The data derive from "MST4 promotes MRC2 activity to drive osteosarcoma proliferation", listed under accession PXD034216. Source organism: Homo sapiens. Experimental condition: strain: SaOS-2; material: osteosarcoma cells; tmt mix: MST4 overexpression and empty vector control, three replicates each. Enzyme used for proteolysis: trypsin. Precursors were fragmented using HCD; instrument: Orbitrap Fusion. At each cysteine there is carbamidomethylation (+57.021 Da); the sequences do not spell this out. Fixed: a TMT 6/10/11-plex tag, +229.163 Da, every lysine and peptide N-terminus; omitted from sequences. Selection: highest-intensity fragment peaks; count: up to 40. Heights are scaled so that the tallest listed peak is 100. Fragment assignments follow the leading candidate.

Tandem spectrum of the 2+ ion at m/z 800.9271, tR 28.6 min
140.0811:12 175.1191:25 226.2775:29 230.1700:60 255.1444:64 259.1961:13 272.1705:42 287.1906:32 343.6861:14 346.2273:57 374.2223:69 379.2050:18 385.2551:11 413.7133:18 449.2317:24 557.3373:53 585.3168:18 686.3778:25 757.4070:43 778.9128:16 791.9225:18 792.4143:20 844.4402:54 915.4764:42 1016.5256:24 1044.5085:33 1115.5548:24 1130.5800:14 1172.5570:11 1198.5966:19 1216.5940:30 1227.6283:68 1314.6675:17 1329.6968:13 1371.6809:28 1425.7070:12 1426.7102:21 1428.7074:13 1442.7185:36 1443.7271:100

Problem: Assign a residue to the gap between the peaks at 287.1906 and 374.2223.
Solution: gap=87.0317; residue=serine (S); residue mass=87.0320

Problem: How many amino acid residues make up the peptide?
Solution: Peptide length = 14 residues.

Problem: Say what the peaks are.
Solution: y1 (175.1191), cleaved tag (230.1700), y2-17 (255.1444), a1 (259.1961), y2 (272.1705), b1 (287.1906), a2 (346.2273), b2 (374.2223), y3 (385.2551), y5 (557.3373), b4 (585.3168), b5 (686.3778), b6 (757.4070), precursor-18^2+ (791.9225), precursor-17^2+ (792.4143), b7 (844.4402), b8 (915.4764), y10 (1016.5256), b9 (1044.5085), b10 (1115.5548), y11 (1130.5800), b11-18 (1198.5966), b11 (1216.5940), y12 (1227.6283), y13 (1314.6675), b12 (1329.6968), b13 (1426.7102)

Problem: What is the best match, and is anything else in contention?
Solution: GSPNTASAEATLPR
Assignment confidence: very high